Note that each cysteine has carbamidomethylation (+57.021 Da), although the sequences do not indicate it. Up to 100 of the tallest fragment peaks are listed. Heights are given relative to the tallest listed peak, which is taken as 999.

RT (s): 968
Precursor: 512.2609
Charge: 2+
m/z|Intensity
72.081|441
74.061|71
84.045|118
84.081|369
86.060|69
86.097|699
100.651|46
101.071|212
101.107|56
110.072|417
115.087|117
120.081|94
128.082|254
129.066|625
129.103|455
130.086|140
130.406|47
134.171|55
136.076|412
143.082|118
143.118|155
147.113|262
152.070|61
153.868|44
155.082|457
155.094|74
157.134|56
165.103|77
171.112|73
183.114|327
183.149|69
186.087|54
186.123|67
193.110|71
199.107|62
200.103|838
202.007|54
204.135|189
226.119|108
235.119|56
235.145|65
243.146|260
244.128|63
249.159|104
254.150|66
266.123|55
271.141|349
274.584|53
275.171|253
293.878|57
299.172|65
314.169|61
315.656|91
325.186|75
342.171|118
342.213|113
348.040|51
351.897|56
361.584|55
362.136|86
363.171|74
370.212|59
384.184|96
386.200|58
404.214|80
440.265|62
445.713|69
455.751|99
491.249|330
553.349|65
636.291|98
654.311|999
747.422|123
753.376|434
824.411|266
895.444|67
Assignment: AGAAVYSEAGK
ID confidence: 0.99
Calculated mass: 1022.5033 Da | Error: +3.9 ppm | Share of listed intensity explained: 61% | Cleavages seen: 9 of 10 | Protein match: LL-diaminopimelate aminotransferase (dapL, B0M8Z2) | Location: 297-307 | Taxon: Anaerostipes caccae | Observed mass: 1022.507 Da | Residues whose order the peaks leave open: A1-G2
Peak identities: 72.081 imm. V | 84.045 imm. E-H2O | 84.081 imm. K-NH3 | 101.071 a2 | 101.107 imm. K | 115.087 internal AA-CO | 129.066 b2 | 129.103 y1-H2O | 130.086 y1-NH3 | 136.076 imm. Y | 143.082 internal AA | 143.118 internal AV-CO | 147.113 y1 | 171.112 internal AV | 186.123 y2-H2O | 200.103 b3 | 204.135 y2 | 243.146 a4 | 271.141 b4 | 275.171 y3 | 299.172 internal GAAV | 342.213 a5 | 370.212 b5 | 386.200 y4-H2O | 404.214 y4 | 491.249 y5 | 654.311 y6 | 753.376 y7 | 824.411 y8 | 895.444 y9

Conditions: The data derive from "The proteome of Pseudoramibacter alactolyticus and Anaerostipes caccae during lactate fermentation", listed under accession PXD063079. Organisms in this study: Anaerostipes caccae and Pseudoramibacter alactolyticus. Mid-exponential cell pellets lysed by bead beating in deoxycholate/B-PER, TCA precipitation, reduction/alkylation, trypsin digestion, C18 tip cleanup; label-free nanoLC-MS/MS on Q Exactive, C18, positive mode, Top10 DDA. Experimental condition: material: cells; time: mid-exponential phase. The digesting enzyme was trypsin. The peptide ions were fragmented by HCD; the mass spectrometer was Q Exactive.